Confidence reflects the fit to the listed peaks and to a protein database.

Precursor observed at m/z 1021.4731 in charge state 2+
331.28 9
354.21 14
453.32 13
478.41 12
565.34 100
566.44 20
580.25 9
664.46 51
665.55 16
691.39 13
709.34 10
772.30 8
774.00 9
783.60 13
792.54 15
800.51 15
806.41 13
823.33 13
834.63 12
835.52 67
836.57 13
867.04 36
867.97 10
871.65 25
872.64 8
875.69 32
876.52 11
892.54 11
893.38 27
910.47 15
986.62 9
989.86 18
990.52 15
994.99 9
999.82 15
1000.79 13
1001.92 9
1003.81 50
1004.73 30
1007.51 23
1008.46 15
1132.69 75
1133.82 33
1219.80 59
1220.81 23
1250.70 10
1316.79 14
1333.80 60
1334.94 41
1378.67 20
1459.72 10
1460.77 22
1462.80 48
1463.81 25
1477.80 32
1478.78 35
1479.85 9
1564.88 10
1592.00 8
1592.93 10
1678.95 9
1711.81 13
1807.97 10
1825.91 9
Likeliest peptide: YEASEENSDPQQVSFLAK
Confidence: high
Not ruled out: none in contention
Modifications: none
Chemical formula: C88H132N22O34
Calculated mass: 2040.9276 Da
Intensity explained: 67%
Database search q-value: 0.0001
Observed mass: 2040.932 Da
Order not fixed by the main ion series: Y1-E2, D9-Q11, L16-K18
Peak identities:
331.28 9 y3
354.21 14 ?
453.32 13 ?
478.41 12 y4
565.34 100 y5
566.44 20 y5 13C
580.25 9 b5
664.46 51 y6
665.55 16 y6 13C
691.39 13 b6-H2O
709.34 10 b6
772.30 8 ?
774.00 9 ?
783.60 13 ?
792.54 15 y7
800.51 15 ?
806.41 13 b7-NH3
823.33 13 b7
834.63 12 ?
835.52 67 ?
836.57 13 ?
867.04 36 ?
867.97 10 ?
871.65 25 ?
872.64 8 ?
875.69 32 y16 2+
876.52 11 ?
892.54 11 b8-H2O
893.38 27 b8-NH3
910.47 15 b8
986.62 9 ?
989.86 18 ?
990.52 15 ?
994.99 9 ?
999.82 15 ?
1000.79 13 ?
1001.92 9 ?
1003.81 50 ?
1004.73 30 ?
1007.51 23 b9-H2O
1008.46 15 ?
1132.69 75 y10
1133.82 33 y10 13C
1219.80 59 y11
1220.81 23 y11 13C
1250.70 10 b11
1316.79 14 y12-NH3
1333.80 60 y12
1334.94 41 y12 13C
1378.67 20 b12
1459.72 10 b13-H2O
1460.77 22 b13-NH3
1462.80 48 y13
1463.81 25 y13 13C
1477.80 32 b13
1478.78 35 b13 13C
1479.85 9 ?
1564.88 10 b14
1592.00 8 y14
1592.93 10 y14 13C
1678.95 9 y15
1711.81 13 b15
1807.97 10 ?
1825.91 9 ?

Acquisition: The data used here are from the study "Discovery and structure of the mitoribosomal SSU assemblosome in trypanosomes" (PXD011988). Sample origin: Trypanosoma brucei brucei TREU927. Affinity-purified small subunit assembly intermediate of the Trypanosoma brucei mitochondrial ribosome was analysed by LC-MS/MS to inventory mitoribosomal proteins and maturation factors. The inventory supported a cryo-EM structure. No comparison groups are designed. Conditions of this sample: strain: TREU927; material: affinity-purified mitoribosomal small subunit assembly intermediate. Proteins were subjected to digestion with trypsin. Acquisition was done on LTQ Orbitrap Elite. Fragment tolerance: 0.5 m/z.